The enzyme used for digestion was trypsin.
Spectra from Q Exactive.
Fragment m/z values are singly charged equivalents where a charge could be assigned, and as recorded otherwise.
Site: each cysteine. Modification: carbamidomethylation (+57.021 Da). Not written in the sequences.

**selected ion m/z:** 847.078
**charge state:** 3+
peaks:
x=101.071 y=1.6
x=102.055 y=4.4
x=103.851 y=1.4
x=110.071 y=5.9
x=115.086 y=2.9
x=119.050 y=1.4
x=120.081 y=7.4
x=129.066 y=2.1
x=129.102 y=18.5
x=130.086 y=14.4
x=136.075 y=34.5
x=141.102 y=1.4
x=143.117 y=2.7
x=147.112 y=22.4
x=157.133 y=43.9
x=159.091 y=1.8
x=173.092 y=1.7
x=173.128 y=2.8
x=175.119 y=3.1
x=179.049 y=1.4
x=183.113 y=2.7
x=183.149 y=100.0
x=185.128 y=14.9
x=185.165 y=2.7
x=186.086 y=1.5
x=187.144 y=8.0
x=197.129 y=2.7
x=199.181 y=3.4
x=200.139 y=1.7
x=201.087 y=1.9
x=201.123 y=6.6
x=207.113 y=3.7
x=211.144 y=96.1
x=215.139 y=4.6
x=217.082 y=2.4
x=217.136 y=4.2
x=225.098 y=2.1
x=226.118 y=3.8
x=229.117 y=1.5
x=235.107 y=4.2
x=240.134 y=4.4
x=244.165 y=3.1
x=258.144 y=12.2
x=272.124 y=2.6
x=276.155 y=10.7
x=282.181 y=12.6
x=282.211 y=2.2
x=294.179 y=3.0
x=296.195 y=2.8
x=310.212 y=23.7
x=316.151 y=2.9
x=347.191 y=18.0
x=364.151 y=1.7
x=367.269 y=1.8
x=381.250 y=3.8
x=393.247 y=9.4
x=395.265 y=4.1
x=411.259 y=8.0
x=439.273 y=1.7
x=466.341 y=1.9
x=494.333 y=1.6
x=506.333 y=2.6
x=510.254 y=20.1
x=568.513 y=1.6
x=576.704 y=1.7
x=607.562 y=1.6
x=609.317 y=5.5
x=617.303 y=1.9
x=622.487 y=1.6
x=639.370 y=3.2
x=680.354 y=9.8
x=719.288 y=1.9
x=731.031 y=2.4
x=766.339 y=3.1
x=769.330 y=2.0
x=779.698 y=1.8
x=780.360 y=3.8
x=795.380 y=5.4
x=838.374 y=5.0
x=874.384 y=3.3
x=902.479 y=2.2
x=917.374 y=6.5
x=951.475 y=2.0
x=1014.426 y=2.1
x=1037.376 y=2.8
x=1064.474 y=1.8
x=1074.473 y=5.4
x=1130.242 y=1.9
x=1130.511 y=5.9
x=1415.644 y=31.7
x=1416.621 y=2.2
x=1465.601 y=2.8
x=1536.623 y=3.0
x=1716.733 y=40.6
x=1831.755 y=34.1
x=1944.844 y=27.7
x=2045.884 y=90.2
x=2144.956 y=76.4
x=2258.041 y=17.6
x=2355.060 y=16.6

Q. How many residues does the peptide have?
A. Residue count: 23.

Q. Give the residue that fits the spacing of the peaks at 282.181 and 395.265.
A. The gap is 113.084, which matches leucine or isoleucine (L/I), residue mass 113.084.

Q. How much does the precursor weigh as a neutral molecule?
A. Using (m/z − 1.00728) × 3, the mass is 2538.212 Da.

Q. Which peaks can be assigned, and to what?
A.
102.055,imm(E)
120.081,imm(F)
129.102,y1-H2O
130.086,y1-NH3
136.075,imm(Y)
147.112,y1
157.133,a2
173.092,int. AE-CO
173.128,int. VT-CO
183.113,int. VT-H2O
183.149,int. LP-CO
185.128,b2
187.144,int. TI-CO
197.129,int. TI-H2O
201.087,int. AE
201.123,int. VT
207.113,int. YA-CO
211.144,int. LP
215.139,int. TI
229.117,int. ID
235.107,int. YA
258.144,y2-H2O
276.155,y2
282.181,b3
310.212,int. PLV
347.191,y3
364.151,int. YAE
367.269,a4
395.265,b4
411.259,int. PLVT
466.341,a5
494.333,b5
510.254,y4
609.317,y5
639.370,int. PLVTID
680.354,y6
795.380,y7
1064.474,y19-NH3^2
1415.644,y12
1716.733,y15
1831.755,y16
1944.844,y17
2045.884,y18
2144.956,y19
2258.041,y20

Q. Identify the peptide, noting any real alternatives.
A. ALPLVTIDGEDSRDFDDAVYAEK (0.99)